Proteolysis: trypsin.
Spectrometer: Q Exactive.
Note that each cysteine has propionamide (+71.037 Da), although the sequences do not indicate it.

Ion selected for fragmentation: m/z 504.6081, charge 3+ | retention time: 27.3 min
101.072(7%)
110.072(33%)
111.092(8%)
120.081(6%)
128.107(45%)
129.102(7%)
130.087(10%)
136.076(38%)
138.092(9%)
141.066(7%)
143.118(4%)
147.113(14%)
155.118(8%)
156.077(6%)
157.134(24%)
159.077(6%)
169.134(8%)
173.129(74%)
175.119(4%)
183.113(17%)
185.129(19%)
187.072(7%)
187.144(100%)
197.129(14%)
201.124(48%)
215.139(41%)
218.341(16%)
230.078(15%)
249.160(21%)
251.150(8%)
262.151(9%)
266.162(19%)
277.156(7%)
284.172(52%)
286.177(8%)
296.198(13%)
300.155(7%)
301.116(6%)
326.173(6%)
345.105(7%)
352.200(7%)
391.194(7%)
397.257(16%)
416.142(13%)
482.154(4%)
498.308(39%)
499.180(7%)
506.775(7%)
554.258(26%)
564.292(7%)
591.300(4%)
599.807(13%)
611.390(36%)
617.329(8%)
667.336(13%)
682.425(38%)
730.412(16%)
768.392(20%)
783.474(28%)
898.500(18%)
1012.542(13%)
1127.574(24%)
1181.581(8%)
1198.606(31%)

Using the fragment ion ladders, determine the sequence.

The precursor's neutral mass is 1510.802 Da, given m/z 504.6081 and charge 3+.

The y series is read from the C-terminus and starts from water plus a proton (19.018):
y1 147.113: +128.095 = K
y2 284.172: +137.059 = H
y3 397.257: +113.085 = L/I
y4 498.308: +101.051 = T
y5 611.390: +113.082 = L/I
y6 682.425: +71.035 = A
y7 783.474: +101.049 = T
y8 898.500: +115.026 = D
y9 1012.542: +114.042 = N
y10 1127.574: +115.032 = D
y11 1198.606: +71.032 = A
Whole peptide (MH+) minus the last y ion: 313.20 = an unread stretch

Together the steps give <313.20>ADNDTALTLHK, with each open stretch written as its mass. I and L are not distinguished.

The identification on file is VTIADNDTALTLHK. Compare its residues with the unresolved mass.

VTI weighs 313.200, for the gap of 313.20.
Peptide mass: 1510.799 Da (calculated).

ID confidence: 99%
Interpreted peaks:
imm. H 110.072
y1-H2O 129.102
y1-NH3 130.087
y1 147.113
internal-IA-CO 157.134
internal-AD-CO 159.077
a2 173.129
b2-H2O 183.113
internal-IA 185.129
internal-AD 187.072
internal-TI-CO 187.144
internal-TI-H2O 197.129
b2 201.124
internal-TI 215.139
internal-DN 230.078
internal-LH 251.150
y2-H2O 266.162
y2 284.172
internal-TIA 286.177
b3-H2O 296.198
internal-IAD 300.155
internal-ADN 301.116
internal-DND 345.105
internal-TLH 352.200
y3 397.257
internal-ADND 416.142
y4 498.308
y9 2+ 506.775
y10 2+ 564.292
y11-NH3 2+ 591.300
y11 2+ 599.807
y5 611.390
y6 682.425
y7 783.474
y8 898.500
y9 1012.542
y10 1127.574
y11-NH3 1181.581
y11 1198.606